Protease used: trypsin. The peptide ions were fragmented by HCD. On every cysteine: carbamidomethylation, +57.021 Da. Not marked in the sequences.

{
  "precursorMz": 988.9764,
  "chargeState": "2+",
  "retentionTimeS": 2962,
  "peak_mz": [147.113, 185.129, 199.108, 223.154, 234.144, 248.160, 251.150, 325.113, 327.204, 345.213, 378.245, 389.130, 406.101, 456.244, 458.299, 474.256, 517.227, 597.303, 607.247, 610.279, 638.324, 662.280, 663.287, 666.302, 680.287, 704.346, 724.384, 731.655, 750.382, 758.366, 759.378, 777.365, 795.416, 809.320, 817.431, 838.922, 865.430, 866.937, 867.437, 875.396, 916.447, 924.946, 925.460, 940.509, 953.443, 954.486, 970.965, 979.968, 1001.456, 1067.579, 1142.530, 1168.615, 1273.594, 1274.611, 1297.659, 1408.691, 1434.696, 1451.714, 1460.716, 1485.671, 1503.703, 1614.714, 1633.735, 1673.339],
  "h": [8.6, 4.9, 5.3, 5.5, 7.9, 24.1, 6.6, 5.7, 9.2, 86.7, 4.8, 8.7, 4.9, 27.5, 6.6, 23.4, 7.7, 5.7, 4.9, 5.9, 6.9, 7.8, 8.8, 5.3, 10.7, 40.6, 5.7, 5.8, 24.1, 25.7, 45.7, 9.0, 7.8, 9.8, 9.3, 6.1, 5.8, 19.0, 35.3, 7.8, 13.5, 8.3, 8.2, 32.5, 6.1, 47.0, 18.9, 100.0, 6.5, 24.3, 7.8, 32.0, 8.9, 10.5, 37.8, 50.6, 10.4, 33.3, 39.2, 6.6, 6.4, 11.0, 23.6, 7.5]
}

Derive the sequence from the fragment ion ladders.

The 2+ precursor at m/z 988.9764 corresponds to a neutral mass of 1975.938 Da.

y fragments, read from the C-terminus, starting with one water and one proton (19.018):
y1 147.113: +128.095 = K
y2 248.160: +101.047 = T
y3 345.213: +97.053 = P
y4 474.256: +129.043 = E
y6 704.346: +230.090 = a gap that could be E + T, or M + V
y7 817.431: +113.085 = L/I
y8 954.486: +137.055 = H
y9 1067.579: +113.093 = L/I
y10 1168.615: +101.036 = T
y11 1297.659: +129.044 = E
y12 1460.716: +163.057 = Y
Mass difference, last y ion to MH+: 516.23 = an open gap

Here is the b series, read from the N-terminus and starting from a proton (1.007):
b? 389.130: +388.123 = an open gap
b? 517.227: +128.097 = K
b? 680.287: +163.060 = Y
b? 809.320: +129.033 = E
b? 1273.594: +464.274 = an open gap
b? 1503.703: +230.109 = a gap that could be E + T, or M + V

Partial sequence: [388.123 Da]KYETLHL[230.109 Da]EPTK. Read L as L or I.

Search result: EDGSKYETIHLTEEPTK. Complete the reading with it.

388.123 Da is EDGS, whose residues add up to 388.123.
230.109 Da is TE, whose residues add up to 230.090.
Calculated mass 1975.937 Da; observed 1975.938 Da.

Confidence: 99%
Identified fragments: y1 at 147.113 | internal PT at 199.108 | internal IH-CO at 223.154 | y2 at 248.160 | internal IH at 251.150 | y3-H2O at 327.204 | y3 at 345.213 | b4 at 389.130 | y4-H2O at 456.244 | y4 at 474.256 | b5 at 517.227 | b6-H2O at 662.280 | b6 at 680.287 | y6 at 704.346 | b7 at 809.320 | y7 at 817.431 | y15++ at 866.937 | y15++ isotope at 867.437 | y8 at 954.486 | p-H2O++ at 979.968 | y9 at 1067.579 | y10 at 1168.615 | b11 at 1273.594 | y11 at 1297.659 | y12 at 1460.716 | b13-H2O at 1485.671 | b13 at 1503.703 | b14-H2O at 1614.714